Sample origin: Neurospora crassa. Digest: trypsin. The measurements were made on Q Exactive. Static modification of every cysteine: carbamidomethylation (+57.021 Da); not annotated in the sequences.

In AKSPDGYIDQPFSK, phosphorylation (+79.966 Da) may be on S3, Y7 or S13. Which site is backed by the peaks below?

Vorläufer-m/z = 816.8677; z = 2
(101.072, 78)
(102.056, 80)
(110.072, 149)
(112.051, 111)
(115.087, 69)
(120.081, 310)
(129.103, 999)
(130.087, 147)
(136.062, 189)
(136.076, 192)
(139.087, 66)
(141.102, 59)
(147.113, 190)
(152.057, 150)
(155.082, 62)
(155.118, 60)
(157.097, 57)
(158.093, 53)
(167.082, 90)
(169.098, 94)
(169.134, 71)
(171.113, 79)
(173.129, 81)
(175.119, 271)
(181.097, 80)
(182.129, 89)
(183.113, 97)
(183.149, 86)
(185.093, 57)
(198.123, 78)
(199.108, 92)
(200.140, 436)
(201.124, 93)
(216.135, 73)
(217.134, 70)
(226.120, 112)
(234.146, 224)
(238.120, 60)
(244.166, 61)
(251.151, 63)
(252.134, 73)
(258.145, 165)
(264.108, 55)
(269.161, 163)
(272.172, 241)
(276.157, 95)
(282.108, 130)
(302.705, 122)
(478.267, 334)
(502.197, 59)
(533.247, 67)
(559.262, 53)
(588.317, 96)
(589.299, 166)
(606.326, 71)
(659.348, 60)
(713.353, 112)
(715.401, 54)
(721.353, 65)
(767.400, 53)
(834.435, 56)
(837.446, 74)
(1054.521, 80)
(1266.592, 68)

Position of the modification: S3. Written out: AKS[+79.9663]PDGYIDQPFSK. Compatible with y9 at 1054.521 and y11 at 1266.592: S3. Not compatible: Y7. Modification at S3 explains y2 at 234.146, y4 at 478.267 and y9 at 1054.521; modification at S13 does not.

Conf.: firm
Peak annotations:
101.072  immonium Q
120.081  immonium F
129.103  y1-H2O
130.087  y1-NH3
136.076  immonium Y
147.113  y1
182.129  b2-H2O
183.113  b2-NH3
200.140  b2
216.135  y2-H2O
234.146  y2
269.161  b3-H3PO4
478.267  y4
588.317  y5-H2O
589.299  y5-NH3
606.326  y5
721.353  y6
834.435  y7
1054.521  y9
1266.592  y11